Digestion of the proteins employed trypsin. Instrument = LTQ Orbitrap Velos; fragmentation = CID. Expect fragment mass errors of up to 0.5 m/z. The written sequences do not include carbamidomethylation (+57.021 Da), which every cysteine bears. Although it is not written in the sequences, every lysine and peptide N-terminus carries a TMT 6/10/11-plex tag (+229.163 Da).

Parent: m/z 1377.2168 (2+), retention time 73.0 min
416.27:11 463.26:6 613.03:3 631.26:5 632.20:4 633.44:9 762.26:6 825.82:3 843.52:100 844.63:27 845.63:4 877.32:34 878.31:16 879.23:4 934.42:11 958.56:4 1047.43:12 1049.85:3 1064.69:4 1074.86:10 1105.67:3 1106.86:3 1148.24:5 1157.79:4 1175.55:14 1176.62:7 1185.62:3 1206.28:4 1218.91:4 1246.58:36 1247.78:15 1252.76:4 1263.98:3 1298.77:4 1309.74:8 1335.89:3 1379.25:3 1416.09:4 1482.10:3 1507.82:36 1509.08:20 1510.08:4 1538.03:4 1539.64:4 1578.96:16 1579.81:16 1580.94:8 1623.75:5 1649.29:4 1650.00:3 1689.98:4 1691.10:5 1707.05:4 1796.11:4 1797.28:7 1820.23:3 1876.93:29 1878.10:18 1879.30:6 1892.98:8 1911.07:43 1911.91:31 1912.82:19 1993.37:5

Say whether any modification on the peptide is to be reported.
No, none to report.

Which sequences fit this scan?
ADASGMDGIQAPTGFFDPLGLSK
Chance of being right: 99%

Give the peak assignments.
- b(2), 416.27
- y(2), 463.26
- b(5), 631.26
- y(4), 633.44
- b(6), 762.26
- y(6), 843.52
- y(6) iso1, 844.63
- b(7), 877.32
- b(7) iso1, 878.31
- b(8), 934.42
- y(7), 958.56
- b(9), 1047.43
- y(8), 1105.67
- b(10), 1175.55
- b(10) iso1, 1176.62
- b(11), 1246.58
- b(11) iso1, 1247.78
- y(9), 1252.76
- y(10), 1309.74
- y(12), 1507.82
- y(13), 1578.96
- y(13) iso1, 1579.81
- y(14)-NH3, 1689.98
- y(14)-NH3 iso1, 1691.10
- y(14), 1707.05
- y(16), 1876.93
- y(16) iso1, 1878.10
- b(17)-H2O, 1892.98
- b(17), 1911.07
- b(17) iso1, 1911.91

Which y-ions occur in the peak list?
y2, y4, y6, y7, y8, y9, y10, y12, y13, y14 and y16.

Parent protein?
Plastid light harvesting protein (PCAL00307_LOCUS13527, A0A6S8VKR7), residues 31 to 53; the same sequence is also encoded elsewhere (other genes: 1).

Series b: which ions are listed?
b2, b5, b6, b7, b8, b9, b10, b11 and b17.

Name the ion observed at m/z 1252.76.
m/z 1252.76 = y(9); the last 9 residues (FFDPLGLSK), charge 1+.